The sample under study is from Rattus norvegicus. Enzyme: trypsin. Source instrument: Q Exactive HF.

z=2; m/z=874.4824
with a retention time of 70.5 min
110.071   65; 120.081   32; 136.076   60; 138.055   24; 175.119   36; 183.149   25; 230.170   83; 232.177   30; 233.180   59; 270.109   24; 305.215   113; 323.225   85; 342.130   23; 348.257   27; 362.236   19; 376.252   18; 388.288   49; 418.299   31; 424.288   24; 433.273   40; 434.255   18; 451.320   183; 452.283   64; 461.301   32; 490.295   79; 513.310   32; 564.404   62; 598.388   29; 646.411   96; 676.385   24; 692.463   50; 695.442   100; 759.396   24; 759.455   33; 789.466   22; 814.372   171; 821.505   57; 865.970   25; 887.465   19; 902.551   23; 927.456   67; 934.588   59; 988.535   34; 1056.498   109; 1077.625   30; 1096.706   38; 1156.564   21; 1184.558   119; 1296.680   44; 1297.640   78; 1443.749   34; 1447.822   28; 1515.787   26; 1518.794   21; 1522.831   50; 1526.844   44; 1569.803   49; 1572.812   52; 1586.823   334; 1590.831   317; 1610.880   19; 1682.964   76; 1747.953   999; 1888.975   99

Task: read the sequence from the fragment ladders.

Given a precursor m/z of 874.4824 and a charge of 2+, the neutral mass equals 1746.950 Da.

From the C-terminus, the y series, with water plus one proton (19.018) as its origin:
y1 451.320: +432.302 = K(+304.21)
y2 564.404: +113.084 = L/I
y3 692.463: +128.059 = Q
y4 821.505: +129.042 = E
y5 934.588: +113.083 = L/I
y 1296.680: +362.092 = a gap, left open
Between the last y ion and the whole peptide (MH+): 451.28 = F with the terminal +304.21

b ions, from the N-terminus, starting at a proton (1.007):
b1 452.283: +451.276 = F with the terminal +304.21
b 814.372: +362.089 = a gap, left open
b 927.456: +113.084 = L/I
b 1056.498: +129.042 = E
b 1184.558: +128.060 = Q
b 1297.640: +113.082 = L/I
The gap from the last b ion to the whole peptide (MH+, less water) is 432.31, which corresponds to K(+304.21)

From these steps alone: [TMTpro]-F[362.089]LEQLK[TMTpro]. L is written for L/I.

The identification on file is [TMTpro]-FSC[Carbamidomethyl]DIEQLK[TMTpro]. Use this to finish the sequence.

- SC[Carbamidomethyl]D: calculated 362.090, observed 362.089
Whole peptide: calculated 1746.947 Da, measured 1746.950.

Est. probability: 99%
Peaks accounted for: imm F 120.081 | intact tag 305.215 | a1 424.288 | y1 451.320 | b1 452.283 | y2 564.404 | y3 692.463 | b4 814.372 | y4 821.505 | parent-NH3^2+ 865.970 | b5 927.456 | y5 934.588 | b6 1056.498 | a7 1156.564 | b7 1184.558 | y8 1296.680 | b8 1297.640 | parent 1747.953